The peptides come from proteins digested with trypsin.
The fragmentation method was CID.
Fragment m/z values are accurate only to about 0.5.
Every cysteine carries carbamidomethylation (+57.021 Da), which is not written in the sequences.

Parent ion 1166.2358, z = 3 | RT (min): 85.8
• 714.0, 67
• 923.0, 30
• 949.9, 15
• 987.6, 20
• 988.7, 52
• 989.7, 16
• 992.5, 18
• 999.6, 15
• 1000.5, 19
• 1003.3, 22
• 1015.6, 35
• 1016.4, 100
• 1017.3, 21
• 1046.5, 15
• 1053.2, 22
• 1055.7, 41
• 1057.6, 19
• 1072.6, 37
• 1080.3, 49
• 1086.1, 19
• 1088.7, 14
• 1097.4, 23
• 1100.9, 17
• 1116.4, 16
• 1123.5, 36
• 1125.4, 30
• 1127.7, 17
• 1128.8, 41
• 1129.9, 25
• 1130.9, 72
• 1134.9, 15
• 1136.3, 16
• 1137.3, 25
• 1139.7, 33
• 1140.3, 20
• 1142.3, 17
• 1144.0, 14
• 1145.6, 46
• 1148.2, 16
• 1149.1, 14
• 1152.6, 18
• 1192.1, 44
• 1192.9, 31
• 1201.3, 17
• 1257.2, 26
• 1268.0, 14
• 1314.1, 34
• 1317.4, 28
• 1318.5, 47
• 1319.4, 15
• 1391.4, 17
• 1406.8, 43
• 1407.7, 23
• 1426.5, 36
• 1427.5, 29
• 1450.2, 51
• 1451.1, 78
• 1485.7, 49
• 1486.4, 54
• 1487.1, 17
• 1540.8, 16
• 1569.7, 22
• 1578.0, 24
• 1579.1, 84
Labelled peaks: 1426.5 = y12, 714.0 = y12 2+, 923.0 = y16 2+, 987.6 = y17 2+, 1016.4 = y18 2+, 1072.6 = y19 2+, 1257.2 = y22 2+, 1314.1 = y23 2+, 1406.8 = y25 2+, 1450.2 = y26 2+, 1485.7 = y27 2+, 1097.4 = b12, 1127.7 = y20-H2O 2+, 1427.5 = y12 M+1
Interpretation: AGNVGQASGELLQQIGESDTDPHFQDVLMQLAK (confidence 90%)
Precursor mass error: -2.4 ppm
Backbone bonds with an ion: 11 of 32
Measured neutral mass: 3495.686 Da
Termini: one end was not made by the enzyme